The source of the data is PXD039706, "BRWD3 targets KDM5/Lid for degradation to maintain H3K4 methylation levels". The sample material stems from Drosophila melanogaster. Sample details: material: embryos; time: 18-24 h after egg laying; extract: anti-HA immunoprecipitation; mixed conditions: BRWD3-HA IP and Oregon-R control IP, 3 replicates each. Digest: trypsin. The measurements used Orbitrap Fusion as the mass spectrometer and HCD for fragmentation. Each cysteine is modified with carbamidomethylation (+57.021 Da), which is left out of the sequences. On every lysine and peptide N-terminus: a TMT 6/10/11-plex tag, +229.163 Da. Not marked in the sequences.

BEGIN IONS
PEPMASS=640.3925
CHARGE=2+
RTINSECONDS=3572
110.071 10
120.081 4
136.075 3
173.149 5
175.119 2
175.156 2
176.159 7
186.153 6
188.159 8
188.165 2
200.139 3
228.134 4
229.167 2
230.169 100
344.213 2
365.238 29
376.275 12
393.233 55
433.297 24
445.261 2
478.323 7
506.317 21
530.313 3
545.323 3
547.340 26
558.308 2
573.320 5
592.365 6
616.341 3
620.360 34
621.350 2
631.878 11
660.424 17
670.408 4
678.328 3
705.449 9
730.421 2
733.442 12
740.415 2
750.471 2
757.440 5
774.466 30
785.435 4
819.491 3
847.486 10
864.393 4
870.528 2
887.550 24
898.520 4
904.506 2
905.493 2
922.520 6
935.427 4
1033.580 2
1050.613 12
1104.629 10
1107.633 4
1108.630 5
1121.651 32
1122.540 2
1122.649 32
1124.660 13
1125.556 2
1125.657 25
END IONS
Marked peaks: y1 +K 376.275, y2 +G 433.297, y3 +N 547.340, y4 +L 660.424, y5 +N 774.466, y6 +I 887.550, b1 +Y 393.233, b2 +I 506.317, b3 +N 620.360, b4 +L 733.442, b5 +N 847.486, b6 +G 904.506, y3-NH3 530.313, y5-NH3 757.440, y6-NH3 870.528, a1 365.238, a2 478.323, a3 592.365, a4 705.449, a5 819.491, parent-NH3++ 631.878, internal IN-CO 200.139, internal IN 228.134, imm(Y) 136.075, whole tag 230.169
Candidate: YINLNGK, probability 0.99
Mods: only the fixed ones
Calculated mass: 1278.7702 Da
Share of listed intensity explained: 65%
Bond coverage: 6 of 6
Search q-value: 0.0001
Residues whose order the peaks leave open: none